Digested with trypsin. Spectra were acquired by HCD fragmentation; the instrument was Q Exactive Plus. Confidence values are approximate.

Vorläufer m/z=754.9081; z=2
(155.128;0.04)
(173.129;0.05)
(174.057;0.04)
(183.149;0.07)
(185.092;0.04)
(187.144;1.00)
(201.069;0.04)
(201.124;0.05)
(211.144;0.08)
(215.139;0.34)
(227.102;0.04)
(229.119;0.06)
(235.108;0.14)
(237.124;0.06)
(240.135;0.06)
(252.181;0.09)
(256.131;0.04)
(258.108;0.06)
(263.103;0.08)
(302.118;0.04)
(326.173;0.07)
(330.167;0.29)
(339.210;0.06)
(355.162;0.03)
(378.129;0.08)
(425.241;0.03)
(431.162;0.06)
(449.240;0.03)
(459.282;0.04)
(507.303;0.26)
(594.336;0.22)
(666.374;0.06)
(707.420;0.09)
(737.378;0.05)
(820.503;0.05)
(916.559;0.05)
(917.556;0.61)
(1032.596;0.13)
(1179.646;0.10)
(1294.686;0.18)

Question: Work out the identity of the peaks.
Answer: y1 155.128, internal-LS-CO 173.129, internal-PL-CO 183.149, internal-SP 185.092, a2 187.144, internal-LS 201.124, internal-PL 211.144, b2 215.139, internal-LD 229.119, internal-DF-CO 235.108, y2 252.181, internal-SPA 256.131, internal-DF 263.103, internal-DPL 326.173, b3 330.167, y3 339.210, internal-DFD 378.129, y9 2+ 459.282, y5 507.303, y6 594.336, y7 707.420, y8 820.503, y9 917.556, y11 1179.646, y12 1294.686

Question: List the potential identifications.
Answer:
1. TLDFDPLLSPASPK[Label:13C(6)15N(2)], probability 0.99

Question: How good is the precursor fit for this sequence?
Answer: m/z calculated: 754.9080. Resulting error: +0.2 ppm.